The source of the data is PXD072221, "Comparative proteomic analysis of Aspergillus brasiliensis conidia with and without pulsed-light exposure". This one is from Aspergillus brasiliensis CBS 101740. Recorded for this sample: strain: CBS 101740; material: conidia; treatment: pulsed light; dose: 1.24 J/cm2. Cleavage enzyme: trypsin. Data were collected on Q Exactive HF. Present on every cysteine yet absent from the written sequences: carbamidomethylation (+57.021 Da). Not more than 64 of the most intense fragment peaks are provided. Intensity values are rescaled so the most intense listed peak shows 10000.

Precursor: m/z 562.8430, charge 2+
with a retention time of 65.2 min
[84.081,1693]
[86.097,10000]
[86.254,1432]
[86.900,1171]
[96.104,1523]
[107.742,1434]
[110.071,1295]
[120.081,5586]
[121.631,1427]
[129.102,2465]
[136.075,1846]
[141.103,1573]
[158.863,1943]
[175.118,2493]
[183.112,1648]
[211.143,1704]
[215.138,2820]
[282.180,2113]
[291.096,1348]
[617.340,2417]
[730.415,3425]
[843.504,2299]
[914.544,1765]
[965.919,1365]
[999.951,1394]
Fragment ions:
* 86.097 = L/I immonium
* 175.118 = y1
* 211.143 = b2
* 282.180 = b3
* 617.340 = y6
* 730.415 = y7
* 843.504 = y8
* 914.544 = y9
Interpretation: LPALLSNLAGR (0.99)
Formula: C50H89N15O14
Mass error: +0.1 ppm
Source protein: V-type proton ATPase subunit H (ASPBRDRAFT_41634, A0A1L9UQP6)
Taxon: Aspergillus brasiliensis
Observed mass: 1123.671 Da